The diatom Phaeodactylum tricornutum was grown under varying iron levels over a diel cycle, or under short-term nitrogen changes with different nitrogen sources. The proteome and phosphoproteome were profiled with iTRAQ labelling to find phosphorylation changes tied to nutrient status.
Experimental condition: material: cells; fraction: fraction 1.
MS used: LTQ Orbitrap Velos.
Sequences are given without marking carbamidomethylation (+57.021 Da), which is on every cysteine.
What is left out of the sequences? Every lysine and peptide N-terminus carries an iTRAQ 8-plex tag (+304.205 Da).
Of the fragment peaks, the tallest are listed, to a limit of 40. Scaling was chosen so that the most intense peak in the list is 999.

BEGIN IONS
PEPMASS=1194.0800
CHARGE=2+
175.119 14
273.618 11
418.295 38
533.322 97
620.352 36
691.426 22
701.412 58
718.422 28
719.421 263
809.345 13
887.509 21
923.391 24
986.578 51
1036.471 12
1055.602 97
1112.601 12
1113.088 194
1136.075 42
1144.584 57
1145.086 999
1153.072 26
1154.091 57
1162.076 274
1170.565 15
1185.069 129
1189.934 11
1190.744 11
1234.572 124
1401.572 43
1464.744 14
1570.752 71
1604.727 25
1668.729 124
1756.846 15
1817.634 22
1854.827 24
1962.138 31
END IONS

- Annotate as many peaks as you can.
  {"y1": 175.119, "y7": 809.345, "y8": 923.391, "y9": 1036.471, "y11": 1234.572, "y12": 1401.572, "y15": 1668.729, "y17": 1854.827, "b1": 418.295, "b2": 533.322, "b3": 620.352, "b4": 719.421, "b6": 887.509, "b7": 986.578, "b11": 1464.744, "y11-CH4SO": 1170.565, "y15-H3PO4": 1570.752, "y15-CH4SO": 1604.727, "y17-H3PO4": 1756.846, "b4-H2O": 701.412, "b8-H3PO4": 1055.602, "a4": 691.426, "precursor-H3PO4^2+": 1145.086, "precursor-CH4SO^2+": 1162.076, "precursor-H2O^2+": 1185.069}

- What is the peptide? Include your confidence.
  1. IDSVPAVS[+79.9663]PTLNSEM[+15.9949]AAER - 99%

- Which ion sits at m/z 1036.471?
  m/z 1036.471 is due to y9, that is, the last 9 residues (LNSEMAAER), charge 1+.

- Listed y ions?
  y1, y7, y8, y9, y11, y12, y15 and y17.

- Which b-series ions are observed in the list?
  b1, b2, b3, b4, b6, b7 and b11.

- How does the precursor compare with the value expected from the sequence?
  Calc. m/z 1194.0770, error +2.5 ppm.